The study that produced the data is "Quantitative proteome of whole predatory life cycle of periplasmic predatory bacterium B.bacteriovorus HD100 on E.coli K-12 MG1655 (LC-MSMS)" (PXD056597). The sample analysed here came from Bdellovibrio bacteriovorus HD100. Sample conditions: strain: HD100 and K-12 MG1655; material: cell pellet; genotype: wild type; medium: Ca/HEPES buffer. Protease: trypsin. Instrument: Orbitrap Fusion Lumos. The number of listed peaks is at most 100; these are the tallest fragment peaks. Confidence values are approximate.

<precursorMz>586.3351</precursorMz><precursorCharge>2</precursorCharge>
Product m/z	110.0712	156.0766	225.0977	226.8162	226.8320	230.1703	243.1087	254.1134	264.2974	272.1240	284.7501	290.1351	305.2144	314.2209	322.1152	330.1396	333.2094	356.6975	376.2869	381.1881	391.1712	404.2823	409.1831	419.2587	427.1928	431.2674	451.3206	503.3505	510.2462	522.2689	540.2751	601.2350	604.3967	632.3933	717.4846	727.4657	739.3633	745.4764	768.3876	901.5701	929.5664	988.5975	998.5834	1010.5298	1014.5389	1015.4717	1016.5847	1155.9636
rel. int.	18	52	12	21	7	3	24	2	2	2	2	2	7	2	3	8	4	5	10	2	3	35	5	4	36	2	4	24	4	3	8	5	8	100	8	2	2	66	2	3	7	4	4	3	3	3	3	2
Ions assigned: y1 156.0766; y2 243.1087; y3 330.1396; y4 427.1928; y5 540.2751; y7 768.3876; b1 404.2823; b2 503.3505; b3 632.3933; b4 745.4764; b6 929.5664; b7 1016.5847; y2-H2O 225.0977; y4-H2O 409.1831; y5-H2O 522.2689; b4-H2O 727.4657; b7-H2O 998.5834; a1 376.2869; a3 604.3967; a4 717.4846; a6 901.5701; a7 988.5975; internal PSS-H2O 254.1134; internal PSS 272.1240; H immonium 110.0712; cleaved tag 305.2144
Interpretation: (tmtpro)-VVELPSSH [almost certain]
Chemical formula: C46[13C]7H87N11[15N]2O16
Theoretical neutral mass: 1170.6569 Da
Mass error: -1.1 ppm
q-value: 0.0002
Measured neutral mass: 1170.656 Da
Residues whose order the peaks leave open: none